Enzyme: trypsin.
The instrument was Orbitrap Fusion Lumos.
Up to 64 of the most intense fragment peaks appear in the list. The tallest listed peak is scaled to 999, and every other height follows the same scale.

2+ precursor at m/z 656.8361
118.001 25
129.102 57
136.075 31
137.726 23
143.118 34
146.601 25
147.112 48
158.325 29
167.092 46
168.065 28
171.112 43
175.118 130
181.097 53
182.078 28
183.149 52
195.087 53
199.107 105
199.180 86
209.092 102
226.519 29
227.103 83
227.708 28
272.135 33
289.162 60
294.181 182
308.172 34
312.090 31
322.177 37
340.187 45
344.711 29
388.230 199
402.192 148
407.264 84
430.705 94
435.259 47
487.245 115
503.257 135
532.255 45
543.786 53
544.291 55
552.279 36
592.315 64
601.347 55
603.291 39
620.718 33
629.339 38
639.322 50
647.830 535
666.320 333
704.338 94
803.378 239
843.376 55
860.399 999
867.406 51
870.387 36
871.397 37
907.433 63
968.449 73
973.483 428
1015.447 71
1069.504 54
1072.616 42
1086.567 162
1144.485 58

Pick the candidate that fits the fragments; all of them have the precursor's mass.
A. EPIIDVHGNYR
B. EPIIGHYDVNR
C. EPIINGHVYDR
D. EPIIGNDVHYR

EPIIGHYDVNR (B). b and y ions matched in the spectrum: 10 for A, 16 for B, 11 for C and 12 for D.

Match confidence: very strong
Annotation: 860.399 (y_7); 647.830 (parent-H2O^2); 973.483 (y_8); 666.320 (y_5); 803.378 (y_6); 388.230 (y_3); 1086.567 (y_9); 402.192 (y_6^2); 503.257 (y_4); 175.118 (y_1); 487.245 (y_8^2); 199.107 (a_2); 209.092 (b_2-H2O); 430.705 (y_7^2); 227.103 (b_2); 592.315 (y_10^2); 907.433 (b_8-H2O); 289.162 (y_2); 843.376 (y_7-NH3); 544.291 (y_9^2 M+1); 543.786 (y_9^2); 195.087 (int GH); 435.259 (b_4-H2O); 167.092 (int GH-CO); 340.187 (b_3); 171.112 (int IG); 629.339 (b_6-H2O); 322.177 (b_3-H2O); 143.118 (int IG-CO); 308.172 (int IGH); 272.135 (y_2-NH3); 136.075 (Y immonium)